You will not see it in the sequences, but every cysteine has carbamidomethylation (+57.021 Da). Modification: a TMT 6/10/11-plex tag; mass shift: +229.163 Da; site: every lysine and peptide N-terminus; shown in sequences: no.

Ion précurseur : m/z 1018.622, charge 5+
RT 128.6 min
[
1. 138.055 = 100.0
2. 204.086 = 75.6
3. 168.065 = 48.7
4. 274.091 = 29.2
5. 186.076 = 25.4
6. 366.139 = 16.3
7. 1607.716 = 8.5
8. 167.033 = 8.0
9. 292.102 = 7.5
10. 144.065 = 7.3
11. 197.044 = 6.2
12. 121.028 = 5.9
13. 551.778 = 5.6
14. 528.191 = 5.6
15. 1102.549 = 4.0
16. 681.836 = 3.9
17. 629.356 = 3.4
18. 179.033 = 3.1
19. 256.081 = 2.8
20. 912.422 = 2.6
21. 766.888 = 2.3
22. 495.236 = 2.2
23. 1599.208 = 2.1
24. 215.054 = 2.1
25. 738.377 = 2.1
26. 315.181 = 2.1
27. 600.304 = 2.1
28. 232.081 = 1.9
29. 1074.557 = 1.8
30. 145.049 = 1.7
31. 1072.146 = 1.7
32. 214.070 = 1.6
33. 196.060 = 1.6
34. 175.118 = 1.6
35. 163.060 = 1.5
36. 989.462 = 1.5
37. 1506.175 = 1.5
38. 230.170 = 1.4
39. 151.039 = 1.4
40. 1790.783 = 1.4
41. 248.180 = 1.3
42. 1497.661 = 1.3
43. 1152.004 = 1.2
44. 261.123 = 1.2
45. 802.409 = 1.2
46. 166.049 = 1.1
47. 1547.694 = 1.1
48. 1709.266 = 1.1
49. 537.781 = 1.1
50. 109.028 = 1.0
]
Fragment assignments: ox HexNAc fragment at 138.055; ox HexNAc at 204.086; ox HexNAc-2H2O at 168.065; ox NeuAc-H2O at 274.091; ox HexNAc-H2O at 186.076; ox HexHexNAc at 366.139; Y1²⁺ at 1607.716; ox NeuAc at 292.102; ox HexNAc fragment at 144.065; b8²⁺ at 551.778; ox Hex2HexNAc at 528.191; b8 at 1102.549; b10²⁺ at 681.836; b4 at 629.356; b12²⁺ at 766.888; b7²⁺ at 495.236; b11²⁺ at 738.377; b4²⁺ at 315.181; b9²⁺ at 600.304; a8 at 1074.557; Y1³⁺ at 1072.146; y1 at 175.118; b7 at 989.462; Y0²⁺ at 1506.175; tag ion at 230.170; b18²⁺ at 1152.004; PY internal at 261.123; b13²⁺ at 802.409; Y2²⁺ at 1709.266
What it could be:
1) GRADECALPYLGATCYCDLFCN(HexNAc4Hex6NeuAc1)R picked at isotope +2 (90%)
PTMs: an N-glycan of composition HexNAc4Hex6NeuAc1 on N22
Matched intensity: 88%
Backbone bonds with an ion: 10 of 22
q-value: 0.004
Organism: Mus musculus
Order not fixed by the main ion series: G1-D4, E5-A7, T14-D18, L19-N22

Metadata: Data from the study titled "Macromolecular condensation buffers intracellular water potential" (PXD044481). This sample is of Mus musculus origin. Conditions of this sample: material: primary lung fibroblasts; tmt channels: control, hypoosmotic, hyperosmotic, low temperature, high temperature (duplicates) mixed in one run. The peptides come from proteins digested with trypsin. Instrument: Q Exactive, HCD.